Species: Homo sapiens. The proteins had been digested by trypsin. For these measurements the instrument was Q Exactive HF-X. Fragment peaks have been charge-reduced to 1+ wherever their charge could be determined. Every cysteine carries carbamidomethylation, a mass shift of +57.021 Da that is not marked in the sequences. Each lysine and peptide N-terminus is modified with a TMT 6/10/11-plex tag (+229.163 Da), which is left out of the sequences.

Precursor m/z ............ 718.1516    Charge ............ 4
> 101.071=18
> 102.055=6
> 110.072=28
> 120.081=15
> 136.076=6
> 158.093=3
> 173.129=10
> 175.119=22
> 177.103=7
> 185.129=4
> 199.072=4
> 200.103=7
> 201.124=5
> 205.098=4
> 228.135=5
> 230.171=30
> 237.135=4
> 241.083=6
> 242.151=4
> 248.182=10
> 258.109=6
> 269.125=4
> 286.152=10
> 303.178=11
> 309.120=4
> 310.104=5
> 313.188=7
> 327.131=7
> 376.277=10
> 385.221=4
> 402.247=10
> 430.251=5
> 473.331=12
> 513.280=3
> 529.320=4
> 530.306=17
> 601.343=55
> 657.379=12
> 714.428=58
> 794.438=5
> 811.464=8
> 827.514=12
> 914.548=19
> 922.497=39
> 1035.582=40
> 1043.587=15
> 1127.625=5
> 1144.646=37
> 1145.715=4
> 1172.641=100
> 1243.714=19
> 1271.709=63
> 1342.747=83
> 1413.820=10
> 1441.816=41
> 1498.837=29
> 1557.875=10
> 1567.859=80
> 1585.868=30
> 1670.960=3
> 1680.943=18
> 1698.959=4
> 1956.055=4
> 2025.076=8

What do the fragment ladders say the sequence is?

The precursor appears at m/z 718.1516 with charge 4+; its neutral mass is 2868.577 Da.

y series, C-terminal end first, starting from the mass of water plus a proton (19.018):
y1 175.119: +156.101 = R
y2 303.178: +128.059 = Q
y3 402.247: +99.069 = V
y4 530.306: +128.059 = Q
y5 601.343: +71.037 = A
y6 714.428: +113.085 = L/I
y7 827.514: +113.086 = L/I
y8 914.548: +87.034 = S
y9 1043.587: +129.039 = E
From the last y ion to the whole peptide (MH+): 1826.00 = a stretch that the mass alone does not identify

b series, read from the N-terminus, starting from a proton (1.007):
b2 430.251: +429.244 = maybe A + E, after taking off the terminal +229.16; order not shown
b3 529.320: +99.069 = V
b4 657.379: +128.059 = Q
b5 794.438: +137.059 = H
b6 922.497: +128.059 = Q
b7 1035.582: +113.085 = L/I
b8 1172.641: +137.059 = H
b9 1271.709: +99.068 = V
b10 1342.747: +71.038 = A
b11 1441.816: +99.069 = V
b12 1498.837: +57.021 = G
b13 1585.868: +87.031 = S
b14 1698.959: +113.091 = L/I
b16 1956.055: +257.096 = maybe C(+57.02) + P, or E + Q; order not shown

Between the cleavages of b 1698.959 and y 1043.587, by the precursor mass: 128.05 = Q

That gives [gap 429.244]VQHQLHVAVGSLQESLLAQVQR; these steps do not settle the rest. L is written for L/I.

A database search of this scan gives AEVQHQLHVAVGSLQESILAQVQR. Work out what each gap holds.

- [+229.1629]-AE: calculated 429.243, observed 429.244
Peptide mass: 2868.577 Da (calculated).

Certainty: confident
Identified fragments: 1172.64 b8 | 1342.75 b10 | 1567.86 b13-H2O | 1271.71 b9 | 714.43 y6 | 601.34 y5 | 1441.82 b11 | 1035.58 b7 | 922.50 b6 | 1144.65 a8 | 1585.87 b13 | 230.17 tag ion | 1498.84 b12 | 110.07 imm(H) | 175.12 y1 | 1243.71 a9 | 914.55 y8 | 101.07 imm(Q) | 1680.94 b14-H2O | 530.31 y4 | 1043.59 y9 | 827.51 y7 | 657.38 b4 | 303.18 y2 | 1413.82 a11 | 286.15 y2-NH3 | 1557.88 a13 | 402.25 y3 | 173.13 internal SL-CO | 2025.08 b17-H2O | 313.19 internal LAQ | 200.10 internal AQ | 258.11 internal QE | 102.06 imm(E) | 794.44 b5 | 201.12 internal SL | 228.14 internal VQ | 430.25 b2 | 242.15 internal QL | 385.22 y3-NH3 | 1698.96 b14 | 529.32 b3 | 1956.06 b16 | 185.13 internal LA | 237.14 internal HV | 513.28 y4-NH3 | 1670.96 a14 | 158.09 y1-NH3